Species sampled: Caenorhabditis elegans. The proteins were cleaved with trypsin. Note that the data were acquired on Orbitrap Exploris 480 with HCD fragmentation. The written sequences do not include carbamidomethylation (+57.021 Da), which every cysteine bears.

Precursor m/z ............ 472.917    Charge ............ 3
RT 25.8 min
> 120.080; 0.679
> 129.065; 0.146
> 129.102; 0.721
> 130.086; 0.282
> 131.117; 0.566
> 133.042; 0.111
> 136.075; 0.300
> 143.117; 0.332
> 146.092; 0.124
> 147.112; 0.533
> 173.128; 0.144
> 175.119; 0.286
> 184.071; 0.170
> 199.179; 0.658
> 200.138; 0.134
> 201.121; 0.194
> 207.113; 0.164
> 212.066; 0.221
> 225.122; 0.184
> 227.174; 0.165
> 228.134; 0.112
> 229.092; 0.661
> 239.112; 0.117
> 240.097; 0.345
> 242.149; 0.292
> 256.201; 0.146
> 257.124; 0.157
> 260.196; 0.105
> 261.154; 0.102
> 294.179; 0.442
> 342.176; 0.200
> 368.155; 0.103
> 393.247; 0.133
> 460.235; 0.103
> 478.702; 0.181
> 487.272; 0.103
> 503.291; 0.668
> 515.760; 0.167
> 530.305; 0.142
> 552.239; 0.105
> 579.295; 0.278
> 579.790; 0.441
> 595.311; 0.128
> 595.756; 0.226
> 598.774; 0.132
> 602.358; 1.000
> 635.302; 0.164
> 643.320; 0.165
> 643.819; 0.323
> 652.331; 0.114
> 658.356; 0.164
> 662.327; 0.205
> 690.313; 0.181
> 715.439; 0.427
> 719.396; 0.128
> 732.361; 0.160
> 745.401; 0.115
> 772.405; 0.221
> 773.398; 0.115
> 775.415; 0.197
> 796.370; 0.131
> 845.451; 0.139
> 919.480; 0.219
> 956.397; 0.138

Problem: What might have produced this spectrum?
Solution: LQQQFNQHVFK
Assignment confidence: near certain, 99%

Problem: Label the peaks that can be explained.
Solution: 147.112 y1; 294.179 y2; 393.247 y3; 530.305 y4; 658.356 y5; 772.405 y6; 919.480 y7; 460.235 y7^2; 652.331 y10^2; 242.149 b2; 129.102 y1-18; 130.086 y1-17; 515.760 y8-17^2; 579.790 y9-17^2; 643.819 y10-17^2; 225.122 b2-17; 120.080 immonium F

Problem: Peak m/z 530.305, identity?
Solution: The ion observed at m/z 530.305 is y4. It represents the last 4 residues (HVFK), charge 1+.

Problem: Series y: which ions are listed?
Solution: y1, y2, y3, y4, y5, y6, y7 and y10.

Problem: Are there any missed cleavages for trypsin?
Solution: None.